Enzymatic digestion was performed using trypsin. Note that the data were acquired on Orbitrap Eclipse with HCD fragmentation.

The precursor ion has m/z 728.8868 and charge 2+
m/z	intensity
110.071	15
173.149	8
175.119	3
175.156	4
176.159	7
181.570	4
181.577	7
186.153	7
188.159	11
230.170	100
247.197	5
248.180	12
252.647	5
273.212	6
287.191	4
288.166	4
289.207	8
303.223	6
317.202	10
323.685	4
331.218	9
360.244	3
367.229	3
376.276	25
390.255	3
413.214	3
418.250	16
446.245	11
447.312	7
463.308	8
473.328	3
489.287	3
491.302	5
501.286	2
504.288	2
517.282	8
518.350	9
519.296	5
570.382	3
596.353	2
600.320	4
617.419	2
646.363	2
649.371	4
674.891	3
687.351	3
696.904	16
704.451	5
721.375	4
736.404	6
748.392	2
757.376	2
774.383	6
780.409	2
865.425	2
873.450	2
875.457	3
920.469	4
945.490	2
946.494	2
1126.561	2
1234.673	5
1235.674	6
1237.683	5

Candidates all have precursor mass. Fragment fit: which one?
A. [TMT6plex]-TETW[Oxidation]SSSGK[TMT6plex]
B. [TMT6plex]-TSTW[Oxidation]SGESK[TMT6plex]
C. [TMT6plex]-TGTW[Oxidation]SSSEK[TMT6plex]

Choice B, [TMT6plex]-TSTW[Oxidation]SGESK[TMT6plex]. Ion types: b and y; matched: 3 for A, 10 for B and 5 for C.

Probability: 0.90
Peak annotations: 230.17: tag ion, 376.28: y1, 418.25: b2, 331.22: b1, 463.31: y2, 303.22: a1, 736.40: y5, 491.30: a3, 519.30: b3, 649.37: y4, 920.47: y6-H2O, 721.38: b4, 390.26: a2, 865.43: b6, 1126.56: y8, 501.29: b3-H2O